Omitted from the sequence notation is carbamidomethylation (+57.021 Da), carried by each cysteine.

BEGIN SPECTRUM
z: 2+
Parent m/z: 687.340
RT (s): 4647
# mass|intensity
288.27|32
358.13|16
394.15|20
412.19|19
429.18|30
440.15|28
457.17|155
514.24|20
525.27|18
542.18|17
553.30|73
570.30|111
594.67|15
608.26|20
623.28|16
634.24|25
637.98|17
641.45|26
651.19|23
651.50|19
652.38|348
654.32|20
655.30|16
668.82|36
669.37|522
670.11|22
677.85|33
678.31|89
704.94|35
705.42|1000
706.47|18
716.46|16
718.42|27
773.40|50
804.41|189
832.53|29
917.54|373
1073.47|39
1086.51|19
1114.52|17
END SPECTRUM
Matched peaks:
y6+: 608.26
y7+: 705.42
y8+: 804.41
y9+: 917.54
y11+: 1073.47
b4+: 358.13
b5+: 457.17
b6+: 570.30
b7+: 669.37
b5-NH3+: 440.15
b6-NH3+: 553.30
b7-NH3+: 652.38
a5+: 429.18
a7+: 641.45
parent-H2O++: 678.31
y7+ isotope: 706.47
Match: NADGVLVPGGFGDR, very strong
Elemental formula: C59H92N18O20
Share of listed intensity explained: 84%
Backbone bonds with an ion: 6 of 13
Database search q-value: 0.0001
Neutral mass: 1372.665 Da
Stretches of unproven order: N1-D3, G9-R14

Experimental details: Derived from Prymnesium parvum. Sample details: strain: 12B1; material: lyophilized cell pellet; extract: tryptic peptides (urea/SDS lysate). The enzyme used for digestion was trypsin. Instrument used: Orbitrap Fusion. Fragmentation used: CID. Fragment tolerance: 0.5 m/z.